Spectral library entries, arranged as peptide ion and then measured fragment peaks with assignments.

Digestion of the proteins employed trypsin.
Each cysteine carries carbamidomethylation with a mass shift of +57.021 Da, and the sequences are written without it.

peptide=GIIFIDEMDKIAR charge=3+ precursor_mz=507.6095
110.071 / 214; 114.091 / 95; 120.081 / 1000 immonium F
129.102 / 392; 130.065 / 81; 130.086 / 125
136.076 / 727; 141.102 / 55; 143.118 / 517 a2
147.113 / 212; 157.133 / 118 int(IA-CO); 158.092 / 84 y1-NH3
159.091 / 94; 169.097 / 92; 171.112 / 174 b2
173.128 / 346; 175.119 / 536 y1; 183.113 / 44
185.128 / 46 int(IA); 185.164 / 50; 187.144 / 52
199.180 / 157 int(II-CO); 201.123 / 297 int(ID-CO); 207.113 / 43
215.139 / 48; 217.134 / 52; 218.150 / 46
227.174 / 40 int(II); 229.118 / 99 int(ID); 233.165 / 550 int(IF-CO)
235.107 / 53; 245.076 / 45 int(DE); 246.156 / 49 y2
261.159 / 386 int(IF); 284.197 / 44 b3; 289.155 / 98
290.158 / 142; 303.206 / 43; 304.210 / 122
305.132 / 45; 305.161 / 112; 306.163 / 128
323.143 / 41; 359.180 / 157; 359.240 / 55 y3
376.187 / 149 int(FID); 377.190 / 303; 385.244 / 50
422.720 / 54 y7-H2O++; 462.275 / 89; 472.266 / 43
487.334 / 197 y4; 489.239 / 138 y8++; 545.783 / 235 y9++
564.276 / 48; 568.768 / 40; 575.357 / 54
602.362 / 103 y5; 619.315 / 181 y10++; 688.438 / 43
733.402 / 130 y6; 862.446 / 199 y7; 977.469 / 474 y8
1090.555 / 112 y9
Confidence: confident

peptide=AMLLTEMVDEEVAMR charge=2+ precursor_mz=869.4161
120.081 / 132; 127.086 / 107; 129.102 / 60
136.075 / 83; 147.112 / 76; 169.133 / 43
171.112 / 102 int(VA); 175.089 / 283 a2; 175.118 / 154 y1
197.128 / 58 int(LT-H2O); 199.180 / 110 int(LL-CO); 203.084 / 768 b2
215.138 / 85 int(LT); 217.137 / 51 int(ML-CO); 227.175 / 84 int(LL)
231.097 / 62 int(TE); 234.144 / 55; 245.131 / 50 int(ML)
262.139 / 43; 271.146 / 115; 284.196 / 141
306.158 / 74 y2; 310.211 / 65 int(LLT-H2O); 316.168 / 702 b3
326.169 / 60; 328.222 / 62 int(LLT); 362.136 / 45 int(TEM)
377.195 / 163 y3; 399.204 / 59; 401.256 / 57 a4
411.222 / 52; 415.163 / 52; 429.251 / 79 b4
439.217 / 48; 476.263 / 149 y4; 521.273 / 81
528.246 / 74; 530.298 / 49 b5; 605.302 / 152 y5
634.357 / 50; 641.331 / 68 b6-H2O; 644.393 / 51
659.341 / 64 b6; 712.338 / 75; 716.334 / 48 y6-H2O
734.347 / 297 y6; 765.397 / 73; 825.422 / 69
849.374 / 548 y7; 864.462 / 66; 948.441 / 518 y8
997.476 / 61; 1067.495 / 40; 1079.481 / 686 y9
1121.604 / 57; 1190.511 / 78 y10-H2O; 1197.592 / 44
1208.520 / 521 y10; 1309.572 / 1000 y11; 1323.662 / 94
1404.632 / 44 y12-H2O; 1422.655 / 312 y12; 1454.699 / 93
1535.734 / 80 y13
Confidence: confident

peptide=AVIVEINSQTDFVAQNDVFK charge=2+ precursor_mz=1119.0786
129.102 / 81 y1-H2O; 143.117 / 92 a2; 147.112 / 79 y1
171.112 / 343 b2; 185.164 / 108 int(VI-CO); 213.159 / 296 int(VI)
229.118 / 107 int(VE); 233.178 / 66; 239.175 / 79
284.196 / 1000 b3; 294.180 / 223 y2; 303.324 / 255
342.201 / 284 int(IVE); 371.228 / 78; 383.263 / 467 b4
393.250 / 83 y3; 399.223 / 132; 412.391 / 75
413.238 / 345; 484.312 / 241 a5; 508.275 / 95 y4
512.306 / 757 b5; 526.323 / 90; 622.318 / 342 y5
625.389 / 125 b6; 706.699 / 119; 733.352 / 95 y6-NH3
750.375 / 263 y6; 804.388 / 80 y7-NH3; 821.412 / 943 y7
920.481 / 206 y8; 1067.548 / 345 y9; 1182.571 / 253 y10
1283.629 / 416 y11; 1411.682 / 112 y12; 1498.709 / 297 y13
1595.733 / 135 y14-NH3; 1612.761 / 550 y14; 1725.829 / 141 y15
Confidence: confident